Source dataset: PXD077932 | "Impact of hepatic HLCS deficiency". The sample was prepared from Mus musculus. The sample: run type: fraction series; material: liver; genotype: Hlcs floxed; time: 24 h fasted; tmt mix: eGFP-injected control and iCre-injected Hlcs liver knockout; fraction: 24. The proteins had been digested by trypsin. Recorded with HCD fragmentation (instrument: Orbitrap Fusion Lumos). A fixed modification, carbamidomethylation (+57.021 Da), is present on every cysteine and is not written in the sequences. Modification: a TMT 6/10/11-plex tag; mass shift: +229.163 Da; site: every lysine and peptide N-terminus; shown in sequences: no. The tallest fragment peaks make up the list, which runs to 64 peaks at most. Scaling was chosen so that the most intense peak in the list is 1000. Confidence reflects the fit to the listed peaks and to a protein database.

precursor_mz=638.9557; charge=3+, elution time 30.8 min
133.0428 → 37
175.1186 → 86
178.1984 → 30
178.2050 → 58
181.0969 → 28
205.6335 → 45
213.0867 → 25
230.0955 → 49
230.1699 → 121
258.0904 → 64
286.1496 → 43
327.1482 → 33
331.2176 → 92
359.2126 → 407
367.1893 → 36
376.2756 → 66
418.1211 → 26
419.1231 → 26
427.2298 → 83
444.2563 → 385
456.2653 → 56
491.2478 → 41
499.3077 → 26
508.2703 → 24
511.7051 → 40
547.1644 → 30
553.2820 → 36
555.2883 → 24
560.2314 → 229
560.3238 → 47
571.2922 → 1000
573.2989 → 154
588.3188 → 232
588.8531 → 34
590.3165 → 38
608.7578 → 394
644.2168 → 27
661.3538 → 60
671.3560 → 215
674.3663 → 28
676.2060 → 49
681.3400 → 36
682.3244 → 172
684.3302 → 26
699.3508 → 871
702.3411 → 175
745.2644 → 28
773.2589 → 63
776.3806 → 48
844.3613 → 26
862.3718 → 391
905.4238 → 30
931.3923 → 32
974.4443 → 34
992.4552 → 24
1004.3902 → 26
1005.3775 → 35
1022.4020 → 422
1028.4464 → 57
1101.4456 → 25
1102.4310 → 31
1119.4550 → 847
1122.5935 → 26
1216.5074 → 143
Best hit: EPDQPPCCEEPTAR
Certainty: very strong
Theoretical neutral mass: 1913.8451 Da
Mass error: +0.1 ppm
Explained intensity: 86%
Bonds covered: 11 of 13
Order not fixed by the main ion series: P11-A13
Matched peaks:
133.0428 → 37 [immonium C(cam)]
175.1186 → 86 [y1]
178.1984 → 30 [n/a]
178.2050 → 58 [n/a]
181.0969 → 28 [n/a]
205.6335 → 45 [n/a]
213.0867 → 25 [PD internal]
230.0955 → 49 [PC-CO internal]
230.1699 → 121 [tag ion]
258.0904 → 64 [PC internal]
286.1496 → 43 [n/a]
327.1482 → 33 [n/a]
331.2176 → 92 [a1]
359.2126 → 407 [b1]
367.1893 → 36 [n/a]
376.2756 → 66 [n/a]
418.1211 → 26 [PCC internal]
419.1231 → 26 [CEE internal]
427.2298 → 83 [y4-NH3]
444.2563 → 385 [y4]
456.2653 → 56 [b2]
491.2478 → 41 [n/a]
499.3077 → 26 [n/a]
508.2703 → 24 [n/a]
511.7051 → 40 [y8(2+)]
547.1644 → 30 [PCCE internal]
553.2820 → 36 [b3-H2O]
555.2883 → 24 [y5-H2O]
560.2314 → 229 [y9(2+)]
560.3238 → 47 [n/a]
571.2922 → 1000 [b3]
573.2989 → 154 [y5]
588.3188 → 232 [n/a]
588.8531 → 34 [n/a]
590.3165 → 38 [n/a]
608.7578 → 394 [y10(2+)]
644.2168 → 27 [PPCCE internal]
661.3538 → 60 [n/a]
671.3560 → 215 [a4]
674.3663 → 28 [n/a]
676.2060 → 49 [PCCEE internal]
681.3400 → 36 [b4-H2O]
682.3244 → 172 [b4-NH3]
684.3302 → 26 [y6-H2O]
699.3508 → 871 [b4]
702.3411 → 175 [y6]
745.2644 → 28 [n/a]
773.2589 → 63 [PPCCEE internal]
776.3806 → 48 [n/a]
844.3613 → 26 [y7-H2O]
862.3718 → 391 [y7]
905.4238 → 30 [n/a]
931.3923 → 32 [n/a]
974.4443 → 34 [n/a]
992.4552 → 24 [n/a]
1004.3902 → 26 [y8-H2O]
1005.3775 → 35 [y8-NH3]
1022.4020 → 422 [y8]
1028.4464 → 57 [n/a]
1101.4456 → 25 [y9-H2O]
1102.4310 → 31 [y9-NH3]
1119.4550 → 847 [y9]
1122.5935 → 26 [n/a]
1216.5074 → 143 [y10]